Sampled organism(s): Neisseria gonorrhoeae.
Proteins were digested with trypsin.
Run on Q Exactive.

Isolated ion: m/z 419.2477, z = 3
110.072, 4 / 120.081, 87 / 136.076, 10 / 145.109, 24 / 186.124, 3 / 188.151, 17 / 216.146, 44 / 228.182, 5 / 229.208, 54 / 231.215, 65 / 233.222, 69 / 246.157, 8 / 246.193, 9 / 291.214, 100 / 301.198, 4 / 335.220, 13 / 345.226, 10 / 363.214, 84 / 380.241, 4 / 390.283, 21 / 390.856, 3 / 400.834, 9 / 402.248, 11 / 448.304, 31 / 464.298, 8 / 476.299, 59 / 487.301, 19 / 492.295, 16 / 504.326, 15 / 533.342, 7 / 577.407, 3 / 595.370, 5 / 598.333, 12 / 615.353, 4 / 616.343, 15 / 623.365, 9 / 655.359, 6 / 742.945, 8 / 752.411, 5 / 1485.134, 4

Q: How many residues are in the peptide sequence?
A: 8 residues long.

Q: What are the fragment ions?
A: 120.08 -> imm F, 145.11 -> tag ion, 188.15 -> a1, 216.15 -> b1, 291.21 -> y1, 335.22 -> a2, 363.21 -> b2, 390.28 -> y2, 448.30 -> a3, 476.30 -> b3, 487.30 -> y3-NH3, 504.33 -> y3, 595.37 -> a4, 615.35 -> y4-H2O, 616.34 -> y4-NH3, 623.37 -> b4, 752.41 -> b5

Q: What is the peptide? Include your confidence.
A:
#1 (itraq4)-AFIFENVK(itraq4): 99%